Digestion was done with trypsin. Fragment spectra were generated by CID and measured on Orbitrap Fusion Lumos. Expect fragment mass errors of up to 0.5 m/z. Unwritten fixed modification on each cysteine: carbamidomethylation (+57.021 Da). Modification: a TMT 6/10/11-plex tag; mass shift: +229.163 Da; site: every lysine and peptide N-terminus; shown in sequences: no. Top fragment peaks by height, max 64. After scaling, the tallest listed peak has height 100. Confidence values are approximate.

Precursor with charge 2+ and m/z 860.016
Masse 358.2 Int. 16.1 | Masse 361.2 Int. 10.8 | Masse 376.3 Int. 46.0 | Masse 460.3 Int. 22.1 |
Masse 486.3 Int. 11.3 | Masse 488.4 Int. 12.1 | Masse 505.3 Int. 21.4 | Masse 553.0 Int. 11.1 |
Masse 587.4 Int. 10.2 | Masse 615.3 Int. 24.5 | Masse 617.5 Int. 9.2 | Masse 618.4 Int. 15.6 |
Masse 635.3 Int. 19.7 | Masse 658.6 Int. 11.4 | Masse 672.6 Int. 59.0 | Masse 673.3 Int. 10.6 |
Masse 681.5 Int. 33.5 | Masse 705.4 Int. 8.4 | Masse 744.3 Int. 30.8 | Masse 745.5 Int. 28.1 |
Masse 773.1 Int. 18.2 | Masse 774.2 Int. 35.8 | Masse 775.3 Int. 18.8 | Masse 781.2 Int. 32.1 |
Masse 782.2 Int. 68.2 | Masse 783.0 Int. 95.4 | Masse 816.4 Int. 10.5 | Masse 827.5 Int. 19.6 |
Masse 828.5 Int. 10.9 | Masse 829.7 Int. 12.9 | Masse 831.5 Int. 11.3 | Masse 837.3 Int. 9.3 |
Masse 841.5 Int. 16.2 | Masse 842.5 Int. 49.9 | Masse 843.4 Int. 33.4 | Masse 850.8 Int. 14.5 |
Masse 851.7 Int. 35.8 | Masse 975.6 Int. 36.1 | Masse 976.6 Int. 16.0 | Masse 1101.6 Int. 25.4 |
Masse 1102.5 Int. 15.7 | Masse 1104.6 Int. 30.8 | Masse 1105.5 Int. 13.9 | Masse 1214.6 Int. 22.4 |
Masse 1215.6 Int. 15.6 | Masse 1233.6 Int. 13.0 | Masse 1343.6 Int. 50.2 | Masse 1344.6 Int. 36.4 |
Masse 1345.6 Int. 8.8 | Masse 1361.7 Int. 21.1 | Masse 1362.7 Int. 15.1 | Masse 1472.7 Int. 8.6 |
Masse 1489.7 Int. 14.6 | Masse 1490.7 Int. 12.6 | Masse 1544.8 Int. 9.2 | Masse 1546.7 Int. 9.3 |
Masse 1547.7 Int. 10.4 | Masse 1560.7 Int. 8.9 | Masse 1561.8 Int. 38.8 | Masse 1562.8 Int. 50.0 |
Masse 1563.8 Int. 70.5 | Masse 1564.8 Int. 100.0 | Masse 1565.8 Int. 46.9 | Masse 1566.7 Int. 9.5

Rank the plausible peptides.
QQEEKIEK (secure)

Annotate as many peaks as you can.
| m/z | ion |
|---|---|
| 376.3 | y1 |
| 505.3 | y2 |
| 618.4 | y3 |
| 975.6 | y4 |
| 488.4 | y4^2 |
| 1104.6 | y5 |
| 553.0 | y5^2 |
| 1233.6 | y6 |
| 617.5 | y6^2 |
| 1361.7 | y7 |
| 681.5 | y7^2 |
| 486.3 | b2 |
| 615.3 | b3 |
| 744.3 | b4 |
| 1101.6 | b5 |
| 1214.6 | b6 |
| 1343.6 | b7 |
| 587.4 | a3 |
| 358.2 | b1 or y1-H2O |
| 672.6 | b7^2 or y7-H2O^2 |
| 850.8 | precursor-H2O^2 |
| 976.6 | y4+i |
| 1102.5 | b5+i |
| 1105.5 | y5+i |
| 1215.6 | b6+i |
| 1344.6 | b7+i |
| 1362.7 | y7+i |

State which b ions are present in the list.
b2, b3, b4, b5, b6 and b7.

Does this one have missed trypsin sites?
Number missed: 1, directly after K5.